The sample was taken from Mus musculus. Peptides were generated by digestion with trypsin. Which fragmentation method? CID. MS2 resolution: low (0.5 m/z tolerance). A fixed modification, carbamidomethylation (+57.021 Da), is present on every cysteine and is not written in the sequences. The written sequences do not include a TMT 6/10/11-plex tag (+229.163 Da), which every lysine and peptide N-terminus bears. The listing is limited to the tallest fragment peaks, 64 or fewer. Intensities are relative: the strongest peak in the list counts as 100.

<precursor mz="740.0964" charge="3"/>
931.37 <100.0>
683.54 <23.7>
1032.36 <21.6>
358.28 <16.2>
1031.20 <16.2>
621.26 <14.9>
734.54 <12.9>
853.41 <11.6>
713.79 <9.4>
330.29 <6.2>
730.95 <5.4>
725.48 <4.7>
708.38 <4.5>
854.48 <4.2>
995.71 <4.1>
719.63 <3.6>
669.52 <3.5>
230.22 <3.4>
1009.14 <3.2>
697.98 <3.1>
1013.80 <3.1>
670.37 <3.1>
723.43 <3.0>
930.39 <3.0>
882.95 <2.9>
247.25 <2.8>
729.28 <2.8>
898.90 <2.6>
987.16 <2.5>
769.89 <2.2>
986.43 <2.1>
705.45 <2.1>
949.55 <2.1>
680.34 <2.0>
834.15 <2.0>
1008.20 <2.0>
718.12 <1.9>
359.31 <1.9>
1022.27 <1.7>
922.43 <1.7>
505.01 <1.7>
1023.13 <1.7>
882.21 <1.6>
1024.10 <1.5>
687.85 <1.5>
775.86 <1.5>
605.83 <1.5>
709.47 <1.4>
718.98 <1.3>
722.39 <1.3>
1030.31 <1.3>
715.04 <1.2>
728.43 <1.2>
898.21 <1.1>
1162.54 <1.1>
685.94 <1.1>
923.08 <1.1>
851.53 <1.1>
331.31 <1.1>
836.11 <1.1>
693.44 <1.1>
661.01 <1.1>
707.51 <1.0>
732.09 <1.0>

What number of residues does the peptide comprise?
It has 15 residues.

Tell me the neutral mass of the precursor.
Evaluating 3 × (m/z − 1.00728) gives 2217.267 Da.

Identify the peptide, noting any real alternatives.
QPPQLSQKPSFVTFR
Match probability: 99%

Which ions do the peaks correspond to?
  669.52 y5
  853.41 y7
  713.79 y10++
  769.89 y11++
  931.37 y14++
  621.26 y14+++
  358.28 b1
  680.34 b4
  683.54 b8++
  898.90 b12++
  1013.80 b14-H2O++
  330.29 a1
  734.54 precursor-H2O+++
  359.31 b1 isotope
  854.48 y7 isotope